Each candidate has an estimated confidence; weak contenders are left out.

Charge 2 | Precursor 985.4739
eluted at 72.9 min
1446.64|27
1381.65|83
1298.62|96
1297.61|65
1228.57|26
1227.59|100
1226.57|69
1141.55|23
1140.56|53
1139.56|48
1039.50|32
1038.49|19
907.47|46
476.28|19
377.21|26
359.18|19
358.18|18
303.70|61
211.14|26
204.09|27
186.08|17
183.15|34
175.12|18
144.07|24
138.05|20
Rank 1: VTDPIM(+15.99)ASTMGC(+57.02)TLVTTR, highly likely
Mods: oxidation on M6 and carbamidomethylation on C12 | Calculated mass: 1968.9319 Da | Precursor mass error: +0.7 ppm | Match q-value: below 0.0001 | Protein: phosphoenolpyruvate carboxykinase (ATP) (IGS65_001645, A0AAX1K3W5) | Residues: 384-401 | Species: Streptococcus mutans | Observed mass: 1968.933 Da
Marked peaks:
y1 175.12
PIM(+15.99) internal 358.18
y3 377.21
y4 476.28
y8 907.47
y9 1038.49
y10 1139.56
y10 13C 1140.56
y11 1226.57
y12 1297.61
y12 13C 1298.62

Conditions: Sampled organism(s): Streptococcus mutans serotype C. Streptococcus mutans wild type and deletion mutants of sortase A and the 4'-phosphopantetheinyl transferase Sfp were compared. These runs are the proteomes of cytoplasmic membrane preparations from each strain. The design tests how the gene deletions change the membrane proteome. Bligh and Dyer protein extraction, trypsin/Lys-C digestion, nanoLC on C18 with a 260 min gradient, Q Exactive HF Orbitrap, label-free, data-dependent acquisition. Conditions of this sample: material: cytoplasmic membrane; medium: Terleckyj defined medium; genotype: sfp deletion. Digest: trypsin. Source instrument: Q Exactive HF.